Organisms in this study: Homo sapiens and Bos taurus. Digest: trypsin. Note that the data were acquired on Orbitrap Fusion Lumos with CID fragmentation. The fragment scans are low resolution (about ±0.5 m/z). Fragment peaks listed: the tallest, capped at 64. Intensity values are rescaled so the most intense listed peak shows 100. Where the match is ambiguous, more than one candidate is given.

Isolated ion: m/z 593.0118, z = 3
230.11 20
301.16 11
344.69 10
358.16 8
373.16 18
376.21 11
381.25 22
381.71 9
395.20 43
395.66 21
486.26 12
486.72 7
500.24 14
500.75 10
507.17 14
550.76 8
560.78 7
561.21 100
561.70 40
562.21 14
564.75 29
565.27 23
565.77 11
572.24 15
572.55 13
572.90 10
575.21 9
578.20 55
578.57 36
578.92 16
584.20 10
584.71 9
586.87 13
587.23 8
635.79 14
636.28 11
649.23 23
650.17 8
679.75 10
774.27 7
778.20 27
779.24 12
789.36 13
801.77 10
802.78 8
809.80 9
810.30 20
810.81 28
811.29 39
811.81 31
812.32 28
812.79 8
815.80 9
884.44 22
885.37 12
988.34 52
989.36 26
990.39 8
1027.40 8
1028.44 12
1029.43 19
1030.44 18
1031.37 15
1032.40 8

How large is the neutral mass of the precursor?
Applying (m/z − 1.00728) × 3 yields 1776.014 Da.

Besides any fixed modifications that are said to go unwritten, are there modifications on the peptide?
Yes: a TMT 6/10/11-plex tag on the N-terminus and a TMT 6/10/11-plex tag on K1.

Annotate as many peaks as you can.
507.17 [y5], 578.20 [y6 +A], 649.23 [y7 +A], 778.20 [y8 +E], 988.34 [y10 +PI], 344.69 [b2++ +(+229.16)-K(+229.16)T], 789.36 [b3 +T], 395.20 [b3++], 500.24 [b5++ +PI], 564.75 [b6++ +E], 635.79 [b8++ +AA], 801.77 [b12++], 650.17 [y7 iso1], 779.24 [y8 iso1], 989.36 [y10 iso1]

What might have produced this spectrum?
(+229.16)-K(+229.16)TTPIEAASSGTR (0.99)

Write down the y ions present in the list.
y5, y6, y7, y8 and y10.

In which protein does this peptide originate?
Hematopoietic lineage cell-specific protein (HCLS1, P14317, Homo sapiens), residues 224 to 236.